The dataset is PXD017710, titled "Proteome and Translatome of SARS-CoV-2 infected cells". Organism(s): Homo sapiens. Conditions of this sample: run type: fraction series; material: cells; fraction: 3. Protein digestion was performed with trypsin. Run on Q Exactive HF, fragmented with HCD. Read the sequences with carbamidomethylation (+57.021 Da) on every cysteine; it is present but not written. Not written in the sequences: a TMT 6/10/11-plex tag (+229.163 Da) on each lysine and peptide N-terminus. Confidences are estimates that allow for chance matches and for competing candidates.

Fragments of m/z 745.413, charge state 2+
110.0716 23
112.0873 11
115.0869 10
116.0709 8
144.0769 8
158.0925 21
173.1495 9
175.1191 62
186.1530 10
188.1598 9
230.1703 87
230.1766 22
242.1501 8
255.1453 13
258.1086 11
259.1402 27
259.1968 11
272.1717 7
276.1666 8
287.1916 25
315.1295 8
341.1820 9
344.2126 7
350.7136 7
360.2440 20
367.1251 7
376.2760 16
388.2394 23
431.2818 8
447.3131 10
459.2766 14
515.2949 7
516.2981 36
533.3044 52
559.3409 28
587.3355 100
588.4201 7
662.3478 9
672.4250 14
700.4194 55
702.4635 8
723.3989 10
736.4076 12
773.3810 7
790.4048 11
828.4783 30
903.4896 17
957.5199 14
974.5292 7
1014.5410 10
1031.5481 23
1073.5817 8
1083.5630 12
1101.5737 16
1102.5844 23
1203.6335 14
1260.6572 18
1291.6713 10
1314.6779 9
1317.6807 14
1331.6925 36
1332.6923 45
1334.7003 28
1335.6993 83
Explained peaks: 175.1191 y1+, 276.1666 y2+, 533.3044 y5+, 662.3478 y6+, 790.4048 y7+, 903.4896 y8+, 974.5292 y9+, 1031.5481 y10+, 1102.5844 y11+, 1203.6335 y12+, 287.1916 b1+, 388.2394 b2+, 459.2766 b3+, 516.2981 b4+, 587.3355 b5+, 700.4194 b6+, 828.4783 b7+, 957.5199 b8+, 1014.5410 b9+, 1101.5737 b10+, 158.0925 y1-NH3+, 259.1402 y2-NH3+, 515.2949 y5-H2O+, 773.3810 y7-NH3+, 1083.5630 b10-H2O+, 259.1968 a1+, 360.2440 a2+, 431.2818 a3+, 559.3409 a5+, 672.4250 a6+, 1073.5817 a10+, 736.4076 prec-H2O++, 242.1501 internal IQ, 258.1086 internal QE, 315.1295 internal QEG, 112.0873 imm. R-NH3, 230.1703 intact tag
Leading candidate: GTAGAIQEGSITR (99%)
Elemental formula: C59[13C]4H109N18[15N]O22 | Monoisotopic mass: 1488.8099 Da | Matched intensity: 66% | Cleavages seen: 12 of 12 | Source protein: Nuclear receptor corepressor 1 (NCOR1, O75376)